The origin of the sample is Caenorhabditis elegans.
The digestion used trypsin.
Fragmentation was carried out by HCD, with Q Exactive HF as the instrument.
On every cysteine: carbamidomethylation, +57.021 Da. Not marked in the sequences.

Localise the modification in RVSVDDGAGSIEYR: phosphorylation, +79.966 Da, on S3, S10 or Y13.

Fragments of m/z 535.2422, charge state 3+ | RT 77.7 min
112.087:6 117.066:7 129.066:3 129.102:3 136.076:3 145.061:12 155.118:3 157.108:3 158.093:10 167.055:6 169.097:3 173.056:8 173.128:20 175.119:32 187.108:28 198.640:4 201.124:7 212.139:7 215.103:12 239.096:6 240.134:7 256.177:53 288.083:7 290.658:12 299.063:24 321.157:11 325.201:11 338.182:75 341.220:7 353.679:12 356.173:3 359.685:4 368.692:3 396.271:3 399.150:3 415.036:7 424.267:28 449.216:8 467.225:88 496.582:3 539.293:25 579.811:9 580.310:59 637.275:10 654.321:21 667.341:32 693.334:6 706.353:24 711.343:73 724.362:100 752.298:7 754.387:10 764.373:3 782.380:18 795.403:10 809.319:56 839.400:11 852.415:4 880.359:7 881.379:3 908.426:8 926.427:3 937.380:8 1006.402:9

Compatible with y(5) at 667.341, y(6) at 724.362 and b(7) at 809.319: S3. Not compatible: S10. Fits S3, not Y13: y(2) at 338.182, y(3) at 467.225 and y(6) at 724.362. The modified residue is S3: RVS[+79.9663]VDDGAGSIEYR.

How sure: 0.99
Fragment ions:
- 724.36: y(6)
- 467.23: y(3)
- 338.18: y(2)
- 711.34: b(7)-H3PO4
- 580.31: y(4)
- 809.32: b(7)
- 256.18: b(2)
- 667.34: y(5)
- 175.12: y(1)
- 424.27: b(4)-H3PO4
- 187.11: internal-VD-CO
- 539.29: b(5)-H3PO4
- 706.35: y(6)-H2O
- 654.32: b(6)-H3PO4
- 173.13: internal-SI-CO
- 782.38: b(8)-H3PO4
- 145.06: internal-GS
- 290.66: y(4)^2
- 353.68: y(6)-H2O^2
- 215.10: internal-VD
- 839.40: b(9)-H3PO4
- 321.16: y(2)-NH3
- 325.20: b(3)-H3PO4
- 795.40: y(7)
- 158.09: y(1)-NH3
- 637.28: b(5)
- 1006.40: b(10)-H2O
- 449.22: y(3)-H2O
- 173.06: internal-DG
- 937.38: b(9)
- 201.12: internal-SI
- 752.30: b(6)
- 288.08: internal-DDG
- 880.36: b(8)
- 117.07: internal-GS-CO
- 112.09: immonium R-NH3
- 852.42: y(8)
- 129.07: internal-GA
- 136.08: immonium Y
- 356.17: b(7)-H3PO4^2
- 157.11: y(1)-H2O
- 926.43: b(10)-H3PO4